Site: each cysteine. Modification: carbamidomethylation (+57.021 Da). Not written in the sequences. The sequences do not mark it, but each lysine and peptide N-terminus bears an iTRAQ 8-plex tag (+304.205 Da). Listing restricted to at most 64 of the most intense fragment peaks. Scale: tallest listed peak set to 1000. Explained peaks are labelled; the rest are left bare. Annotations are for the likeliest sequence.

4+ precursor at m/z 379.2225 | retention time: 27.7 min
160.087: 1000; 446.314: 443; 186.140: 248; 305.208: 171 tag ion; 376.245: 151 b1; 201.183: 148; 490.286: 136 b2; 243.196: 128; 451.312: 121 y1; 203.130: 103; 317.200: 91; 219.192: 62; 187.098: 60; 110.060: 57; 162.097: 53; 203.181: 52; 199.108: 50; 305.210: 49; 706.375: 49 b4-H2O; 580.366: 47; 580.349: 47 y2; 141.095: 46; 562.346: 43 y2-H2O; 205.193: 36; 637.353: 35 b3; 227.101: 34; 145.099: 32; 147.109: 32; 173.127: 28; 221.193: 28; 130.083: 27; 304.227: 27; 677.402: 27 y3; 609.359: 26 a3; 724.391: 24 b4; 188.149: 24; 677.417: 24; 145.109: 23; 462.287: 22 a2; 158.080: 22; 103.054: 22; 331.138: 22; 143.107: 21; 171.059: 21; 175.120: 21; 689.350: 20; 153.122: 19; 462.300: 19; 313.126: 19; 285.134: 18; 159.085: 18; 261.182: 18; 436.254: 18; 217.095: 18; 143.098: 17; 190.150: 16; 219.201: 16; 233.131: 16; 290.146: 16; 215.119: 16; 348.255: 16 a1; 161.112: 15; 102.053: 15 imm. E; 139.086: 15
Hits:
- ANFSLPEK 99%
Modified residues: only the fixed ones
Molecular formula: C55[13C]14H112N16[15N]2O19
Intensity explained: 21%
Cleavages seen: 7 of 7
From protein: Heterogeneous nuclear ribonucleoprotein U-like protein 2 (Hnrnpul2, Q00PI9)
Residues the ladder does not order: none

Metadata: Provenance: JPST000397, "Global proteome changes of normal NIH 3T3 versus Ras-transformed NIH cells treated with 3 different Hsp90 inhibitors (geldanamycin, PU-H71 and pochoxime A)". organism=Mus musculus. Cleavage enzyme: trypsin. The data come from TripleTOF 5600.